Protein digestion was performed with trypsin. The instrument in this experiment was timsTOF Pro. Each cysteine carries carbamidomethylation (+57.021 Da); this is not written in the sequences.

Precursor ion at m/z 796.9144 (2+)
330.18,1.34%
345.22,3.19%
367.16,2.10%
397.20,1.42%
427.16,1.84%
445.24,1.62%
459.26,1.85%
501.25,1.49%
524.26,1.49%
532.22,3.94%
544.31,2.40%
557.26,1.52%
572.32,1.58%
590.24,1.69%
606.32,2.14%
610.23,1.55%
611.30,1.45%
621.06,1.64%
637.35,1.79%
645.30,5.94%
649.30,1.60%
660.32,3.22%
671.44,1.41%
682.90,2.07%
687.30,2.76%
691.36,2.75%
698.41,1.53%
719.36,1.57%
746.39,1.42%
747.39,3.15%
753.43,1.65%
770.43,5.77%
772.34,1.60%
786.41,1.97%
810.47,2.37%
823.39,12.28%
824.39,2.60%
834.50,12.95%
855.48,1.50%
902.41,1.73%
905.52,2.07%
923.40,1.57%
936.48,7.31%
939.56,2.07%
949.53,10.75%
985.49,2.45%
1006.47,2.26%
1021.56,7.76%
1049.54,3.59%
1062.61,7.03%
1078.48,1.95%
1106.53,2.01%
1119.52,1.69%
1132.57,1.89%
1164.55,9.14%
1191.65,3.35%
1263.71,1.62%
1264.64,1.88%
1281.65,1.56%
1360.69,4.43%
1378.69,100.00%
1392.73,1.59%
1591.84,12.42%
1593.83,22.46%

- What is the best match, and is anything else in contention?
  TLPTMLLYDEAGLR
Confidence: 0.99

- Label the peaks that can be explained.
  {"y12": 1378.69, "y7": 823.39, "y8": 936.48, "b7": 770.43, "y12-H2O": 1360.69, "y9": 1049.54, "y6": 660.32, "y3": 345.22, "y11-NH3": 1264.64, "internal TMLL": 459.26, "y11": 1281.65, "y13(2+)": 746.39}

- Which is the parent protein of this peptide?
  Uncharacterized protein (PDIGIT_LOCUS15477, A0A9W4UX14), residues 38 to 51.

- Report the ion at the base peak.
  It is y12 at m/z 1378.69: the last 12 residues (PTMLLYDEAGLR), charge 1+.

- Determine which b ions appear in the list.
  b7.

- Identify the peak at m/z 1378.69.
  The peak at m/z 1378.69 is the ion y12, which here means the last 12 residues (PTMLLYDEAGLR), charge 1+.